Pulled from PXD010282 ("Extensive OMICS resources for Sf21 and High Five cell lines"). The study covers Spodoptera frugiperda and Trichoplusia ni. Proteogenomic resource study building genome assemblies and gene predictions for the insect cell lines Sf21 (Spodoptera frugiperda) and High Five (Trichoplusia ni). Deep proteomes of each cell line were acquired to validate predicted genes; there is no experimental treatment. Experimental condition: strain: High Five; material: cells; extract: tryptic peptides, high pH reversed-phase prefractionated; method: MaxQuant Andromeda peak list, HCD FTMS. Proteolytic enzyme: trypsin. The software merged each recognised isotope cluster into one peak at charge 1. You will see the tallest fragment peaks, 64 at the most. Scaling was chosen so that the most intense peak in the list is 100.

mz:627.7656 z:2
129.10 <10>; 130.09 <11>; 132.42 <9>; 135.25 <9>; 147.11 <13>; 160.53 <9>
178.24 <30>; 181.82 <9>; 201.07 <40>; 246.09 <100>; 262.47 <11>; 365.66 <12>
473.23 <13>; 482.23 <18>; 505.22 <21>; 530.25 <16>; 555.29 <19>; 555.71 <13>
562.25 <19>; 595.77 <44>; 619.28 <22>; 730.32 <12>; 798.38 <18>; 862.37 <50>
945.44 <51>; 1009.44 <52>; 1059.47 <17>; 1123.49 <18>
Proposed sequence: MNFDQHSTM[Oxidation]K 0.99
Modified residues: oxidation on M9; Elemental formula: C51H79N15O18S2; Monoisotopic mass: 1253.5169 Da; Intensity explained: 78%; Bond coverage: 6 of 9; Protein: Ferritin light chain (Fer2LCH, A0A7E5WUT2); Protein positions: 120-129; Taxon: Trichoplusia ni; Order not fixed by the main ion series: D4-Q5, S7-M9
Assigned peaks:
* 147.11 = y1
* 482.23 = y4
* 619.28 = y5
* 862.37 = y7
* 1009.44 = y8
* 505.22 = y8^2
* 1123.49 = y9
* 562.25 = y9^2
* 246.09 = b2
* 129.10 = y1-H2O
* 130.09 = y1-NH3
* 555.29 = y5-CH4SO
* 730.32 = y6-NH3
* 365.66 = y6-NH3^2
* 798.38 = y7-CH4SO
* 945.44 = y8-CH4SO
* 473.23 = y8-CH4SO^2
* 530.25 = y9-CH4SO^2
* 595.77 = prec-CH4SO^2